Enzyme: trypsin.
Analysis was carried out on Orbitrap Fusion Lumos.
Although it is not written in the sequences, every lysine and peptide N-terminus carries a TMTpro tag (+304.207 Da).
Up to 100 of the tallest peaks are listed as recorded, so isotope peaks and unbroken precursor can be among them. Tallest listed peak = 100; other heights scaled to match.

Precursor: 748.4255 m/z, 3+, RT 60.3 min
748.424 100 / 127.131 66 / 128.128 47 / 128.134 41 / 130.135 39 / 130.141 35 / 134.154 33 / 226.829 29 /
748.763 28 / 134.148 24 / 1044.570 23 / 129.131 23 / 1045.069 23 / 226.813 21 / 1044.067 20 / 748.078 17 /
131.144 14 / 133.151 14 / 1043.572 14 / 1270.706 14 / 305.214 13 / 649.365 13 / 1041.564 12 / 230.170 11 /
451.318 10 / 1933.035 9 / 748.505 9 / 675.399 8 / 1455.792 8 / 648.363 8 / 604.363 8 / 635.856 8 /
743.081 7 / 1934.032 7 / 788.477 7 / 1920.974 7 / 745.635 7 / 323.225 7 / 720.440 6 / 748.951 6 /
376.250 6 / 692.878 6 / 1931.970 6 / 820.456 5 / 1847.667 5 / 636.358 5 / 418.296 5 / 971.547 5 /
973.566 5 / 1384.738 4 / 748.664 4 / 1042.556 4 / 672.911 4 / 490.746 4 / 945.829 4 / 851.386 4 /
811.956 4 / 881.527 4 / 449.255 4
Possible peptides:
- AIN(deam)ALANPTTNSYKR: near certain, 98%
Modifications: deamidation on N3
Chemical formula: C86[13C]14H165N23[15N]4O30
Calculated monoisotopic mass: 2242.2567 Da
Explained intensity: 65%
Bond coverage: 7 of 14
Precursor neutral mass: 2242.255 Da
Ions assigned: 748.424 prec(3+), 127.131 tag reporter, 128.128 tag reporter, 128.134 tag reporter, 130.135 tag reporter, 130.141 tag reporter, 134.154 tag reporter, 748.763 prec(3+) M+1, 134.148 tag reporter, 129.131 tag reporter, 131.144 tag reporter, 133.151 tag reporter, 1270.706 y8, 305.214 whole tag, 675.399 b4, 1455.792 y10, 604.363 b3, 635.856 y8(2+), 788.477 b5, 376.250 b1, 692.878 y9(2+), 820.456 y12(2+), 636.358 y8(2+) M+1, 971.547 y5, 973.566 b7, 1384.738 y9, 811.956 y12-NH3(2+)